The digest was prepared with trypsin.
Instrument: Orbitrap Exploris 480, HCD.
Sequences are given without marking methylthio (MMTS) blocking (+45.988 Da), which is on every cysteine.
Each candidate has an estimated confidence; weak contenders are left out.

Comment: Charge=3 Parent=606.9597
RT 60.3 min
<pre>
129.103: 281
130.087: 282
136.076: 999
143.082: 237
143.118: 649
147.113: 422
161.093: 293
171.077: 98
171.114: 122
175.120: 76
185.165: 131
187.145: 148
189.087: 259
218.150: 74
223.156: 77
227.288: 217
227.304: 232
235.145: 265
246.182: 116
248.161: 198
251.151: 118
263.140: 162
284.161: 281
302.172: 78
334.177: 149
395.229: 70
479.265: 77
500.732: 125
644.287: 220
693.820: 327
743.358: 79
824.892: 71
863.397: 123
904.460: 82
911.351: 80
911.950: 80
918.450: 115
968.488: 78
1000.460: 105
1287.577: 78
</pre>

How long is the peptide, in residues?
17 residues.

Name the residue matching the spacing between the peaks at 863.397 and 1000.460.
Measured gap 137.063 versus residue mass 137.059: a match to histidine (H).

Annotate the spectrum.
129.103 y1-H2O, 130.087 y1-NH3, 136.076 imm Y, 143.118 a2, 147.113 y1, 171.114 b2, 235.145 int YV-CO, 246.182 y2, 263.140 int YV, 334.177 b3, 500.732 y9++, 644.287 y12++, 693.820 y13++, 743.358 y14++, 824.892 y15++, 863.397 y8, 1000.460 y9, 1287.577 y12

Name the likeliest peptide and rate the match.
{"GIYVVTADHGNAEDMVK": 0.99}

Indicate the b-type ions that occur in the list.
b2 and b3.

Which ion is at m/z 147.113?
The signal at m/z 147.113 is annotated y1: the last residue (K), charge 1+.